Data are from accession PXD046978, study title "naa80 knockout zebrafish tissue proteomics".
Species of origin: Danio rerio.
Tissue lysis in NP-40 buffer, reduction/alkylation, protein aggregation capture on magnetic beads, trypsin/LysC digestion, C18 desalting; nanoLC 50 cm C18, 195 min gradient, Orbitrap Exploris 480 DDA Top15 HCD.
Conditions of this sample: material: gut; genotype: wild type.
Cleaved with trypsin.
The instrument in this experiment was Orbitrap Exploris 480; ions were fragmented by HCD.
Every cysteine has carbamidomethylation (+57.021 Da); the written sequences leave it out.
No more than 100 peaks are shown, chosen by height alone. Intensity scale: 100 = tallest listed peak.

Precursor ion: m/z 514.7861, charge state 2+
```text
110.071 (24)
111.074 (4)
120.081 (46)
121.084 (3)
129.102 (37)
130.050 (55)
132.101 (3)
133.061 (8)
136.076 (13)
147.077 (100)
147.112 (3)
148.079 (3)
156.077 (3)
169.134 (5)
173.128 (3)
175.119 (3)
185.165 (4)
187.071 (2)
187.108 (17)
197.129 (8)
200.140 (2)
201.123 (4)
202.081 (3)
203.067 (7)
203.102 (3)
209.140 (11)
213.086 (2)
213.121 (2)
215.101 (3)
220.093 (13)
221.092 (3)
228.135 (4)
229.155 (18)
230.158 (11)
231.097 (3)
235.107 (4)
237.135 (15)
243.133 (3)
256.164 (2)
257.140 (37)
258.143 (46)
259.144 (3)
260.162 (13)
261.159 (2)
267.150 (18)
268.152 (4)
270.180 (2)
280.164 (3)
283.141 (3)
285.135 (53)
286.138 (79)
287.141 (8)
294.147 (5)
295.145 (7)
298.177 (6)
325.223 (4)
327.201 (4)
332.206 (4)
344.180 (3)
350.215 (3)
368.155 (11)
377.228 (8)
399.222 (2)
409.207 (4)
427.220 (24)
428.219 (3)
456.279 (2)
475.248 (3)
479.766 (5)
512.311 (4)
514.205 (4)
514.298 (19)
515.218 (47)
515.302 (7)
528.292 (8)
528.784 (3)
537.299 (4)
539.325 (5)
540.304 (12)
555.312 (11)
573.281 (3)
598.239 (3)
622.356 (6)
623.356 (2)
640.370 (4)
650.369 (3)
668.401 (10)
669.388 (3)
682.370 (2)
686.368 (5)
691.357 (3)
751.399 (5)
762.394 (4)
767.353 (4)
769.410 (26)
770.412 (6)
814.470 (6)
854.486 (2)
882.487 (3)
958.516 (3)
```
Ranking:
#1 DVKPVTEIQ 98%
Elemental formula: C45H77N11O16
Monoisotopic mass: 1027.5550 Da
Precursor mass error: +2.6 ppm
Explained intensity: 30%
From protein: Fatty acid-binding protein 10-A, liver basic (fabp10a, Q9I8L5)
Location: 34-42
Measured neutral mass: 1027.558 Da
Order taken from the database: D1-V2, P4-V5
Peak labels:
147.077,y1
260.162,y2
686.368,y6
814.470,y7
215.101,b2
539.325,b5
640.370,b6
769.410,b7
882.487,b8
130.050,y1-NH3
243.133,y2-NH3
399.222,y7-NH3^2+
261.159,b5-H2O^2+
622.356,b6-H2O
751.399,b7-H2O
187.108,a2
280.164,internal PVT-H2O
298.177,internal PVT
325.223,internal VKP
344.180,internal TEI
427.220,internal PVTE
540.304,internal PVTEI
148.079,y1 isotope
428.219,internal PVTE isotope
623.356,b6-H2O isotope
770.412,b7 isotope